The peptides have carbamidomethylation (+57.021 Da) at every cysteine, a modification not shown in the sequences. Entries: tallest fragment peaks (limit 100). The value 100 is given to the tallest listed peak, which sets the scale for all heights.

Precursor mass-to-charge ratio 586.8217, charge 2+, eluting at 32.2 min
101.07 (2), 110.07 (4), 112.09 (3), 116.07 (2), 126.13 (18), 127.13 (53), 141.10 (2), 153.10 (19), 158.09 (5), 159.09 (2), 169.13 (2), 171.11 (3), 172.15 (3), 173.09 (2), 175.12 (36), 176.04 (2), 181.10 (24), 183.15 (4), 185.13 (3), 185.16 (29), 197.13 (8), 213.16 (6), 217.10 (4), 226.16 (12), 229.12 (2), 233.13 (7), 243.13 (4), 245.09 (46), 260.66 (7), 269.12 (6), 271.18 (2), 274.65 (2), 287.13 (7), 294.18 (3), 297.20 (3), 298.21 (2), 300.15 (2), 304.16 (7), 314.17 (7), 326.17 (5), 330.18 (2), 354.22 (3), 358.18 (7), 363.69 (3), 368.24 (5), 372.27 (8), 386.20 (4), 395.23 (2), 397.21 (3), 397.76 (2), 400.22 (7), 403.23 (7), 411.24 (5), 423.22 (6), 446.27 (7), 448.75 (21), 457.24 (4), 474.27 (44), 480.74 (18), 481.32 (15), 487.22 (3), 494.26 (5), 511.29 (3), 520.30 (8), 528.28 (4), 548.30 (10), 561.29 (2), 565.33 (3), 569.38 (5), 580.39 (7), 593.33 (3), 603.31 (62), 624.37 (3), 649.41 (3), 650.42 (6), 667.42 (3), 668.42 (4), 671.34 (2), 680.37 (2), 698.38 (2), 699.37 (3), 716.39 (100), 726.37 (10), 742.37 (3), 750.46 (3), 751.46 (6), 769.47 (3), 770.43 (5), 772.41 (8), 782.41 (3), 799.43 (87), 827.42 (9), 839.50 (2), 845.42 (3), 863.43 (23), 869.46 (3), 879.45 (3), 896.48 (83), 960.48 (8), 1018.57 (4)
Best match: VLPM(ox)IEAVER
Assignment confidence: secure, 99%
Also possible: none found
Modified residues: oxidation on M4; Calculated monoisotopic mass: 1171.6271 Da; Share of listed intensity explained: 56%; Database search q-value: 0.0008
Annotated peaks: 175.12 (y(1) +R), 304.16 (y(2) +E), 403.23 (y(3) +V), 474.27 (y(4) +A), 603.31 (y(5) +E), 716.39 (y(6) +I), 863.43 (y(7) +M(ox)), 960.48 (y(8) +P), 480.74 (y(8)++), 213.16 (b(2) +VL), 457.24 (b(4) +PM(ox)), 699.37 (b(6) +IE), 158.09 (y(1)-NH3), 287.13 (y(2)-NH3), 386.20 (y(3)-NH3), 698.38 (y(6)-H2O), 799.43 (y(7)-CH4SO), 845.42 (y(7)-H2O), 896.48 (y(8)-CH4SO), 448.75 (y(8)-CH4SO++), 528.28 (y(9)-H2O++), 185.16 (a(2)), 300.15 (int. EAV), 314.17 (int. IEA), 358.18 (int. LPM(ox)), 112.09 (imm(R-NH3))

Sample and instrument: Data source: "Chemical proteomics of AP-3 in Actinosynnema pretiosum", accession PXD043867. The sample was prepared from Actinosynnema pretiosum. Recorded for this sample: strain: ATCC 31280; material: mycelium cell lysate; genotype: wild type; extract: photoaffinity probe pull-down, streptavidin enrichment; tmt mix: dead-YNE control probe (126) and QG-YNE AP-3 probe (127). The proteins had been digested by trypsin. Note that the data were acquired on Orbitrap Fusion Lumos with HCD fragmentation.